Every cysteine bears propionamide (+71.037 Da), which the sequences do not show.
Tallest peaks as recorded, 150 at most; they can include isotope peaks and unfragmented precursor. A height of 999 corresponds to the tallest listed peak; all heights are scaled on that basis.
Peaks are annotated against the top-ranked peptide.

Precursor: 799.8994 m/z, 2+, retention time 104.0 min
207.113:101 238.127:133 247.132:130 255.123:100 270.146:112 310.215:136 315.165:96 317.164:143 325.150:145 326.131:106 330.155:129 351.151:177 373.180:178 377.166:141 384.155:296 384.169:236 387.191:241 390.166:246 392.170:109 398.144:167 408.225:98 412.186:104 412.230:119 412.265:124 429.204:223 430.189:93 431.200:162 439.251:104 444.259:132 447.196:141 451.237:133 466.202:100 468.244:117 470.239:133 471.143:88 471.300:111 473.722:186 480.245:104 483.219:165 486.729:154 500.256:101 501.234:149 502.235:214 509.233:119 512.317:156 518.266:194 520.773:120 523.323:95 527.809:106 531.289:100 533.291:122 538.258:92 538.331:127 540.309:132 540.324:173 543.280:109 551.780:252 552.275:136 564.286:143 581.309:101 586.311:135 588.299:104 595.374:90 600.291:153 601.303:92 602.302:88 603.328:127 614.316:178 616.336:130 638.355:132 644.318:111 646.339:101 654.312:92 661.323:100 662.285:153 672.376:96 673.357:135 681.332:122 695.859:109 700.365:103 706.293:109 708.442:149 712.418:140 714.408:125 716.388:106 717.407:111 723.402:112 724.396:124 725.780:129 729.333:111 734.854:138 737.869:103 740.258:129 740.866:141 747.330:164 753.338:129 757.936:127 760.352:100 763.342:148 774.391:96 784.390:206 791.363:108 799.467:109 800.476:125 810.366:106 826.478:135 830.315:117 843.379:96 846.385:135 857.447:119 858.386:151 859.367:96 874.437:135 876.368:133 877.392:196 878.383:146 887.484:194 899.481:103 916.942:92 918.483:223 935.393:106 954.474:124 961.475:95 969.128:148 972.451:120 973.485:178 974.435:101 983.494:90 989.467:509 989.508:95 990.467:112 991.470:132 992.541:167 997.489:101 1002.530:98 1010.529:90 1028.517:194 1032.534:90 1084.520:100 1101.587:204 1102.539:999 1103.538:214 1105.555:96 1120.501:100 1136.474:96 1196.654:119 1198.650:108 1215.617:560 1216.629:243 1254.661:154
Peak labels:
384.155,y3
723.402,y6
430.189,b4
501.234,b5
600.291,b6
747.330,b7
876.368,b8
989.467,b9
1102.539,b10
1215.617,b11
412.186,b4-H2O
483.219,b5-H2O
729.333,b7-H2O
1084.520,b10-H2O
791.363,precursor-NH3^2+
315.165,VNT internal
390.166,M[+15.9949]EL internal
990.467,b9 isotope
991.470,b9 2nd isotope
1103.538,b10 isotope
1216.629,b11 isotope
First choice: DVNTAVM[+15.9949]ELLIMAY
How sure: 0.99
PTMs: oxidation on M7
Elemental formula: C70H115N15O23S2
Theoretical neutral mass: 1597.7732 Da
Source protein: Phosphoribosyl pyrophosphate synthase-associated protein 1 (PRPSAP1, Q14558)
Position in protein: 69-82
Species: Homo sapiens
Observed mass: 1597.784 Da
Order not shown by the fragments: D1-T4, M12-Y14

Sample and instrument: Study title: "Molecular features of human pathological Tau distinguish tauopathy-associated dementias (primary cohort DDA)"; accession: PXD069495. The biological material was derived from Homo sapiens. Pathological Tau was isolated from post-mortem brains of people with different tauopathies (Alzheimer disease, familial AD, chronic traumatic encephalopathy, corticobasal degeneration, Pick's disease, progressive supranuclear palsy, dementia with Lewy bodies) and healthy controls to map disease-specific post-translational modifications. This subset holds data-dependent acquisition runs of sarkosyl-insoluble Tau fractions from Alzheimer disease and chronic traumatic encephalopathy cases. Sample details: material: cerebral cortex; clinical group: Alzheimer disease; extract: sarkosyl-insoluble fraction. Digestion protease: trypsin. Data acquired on timsTOF Pro.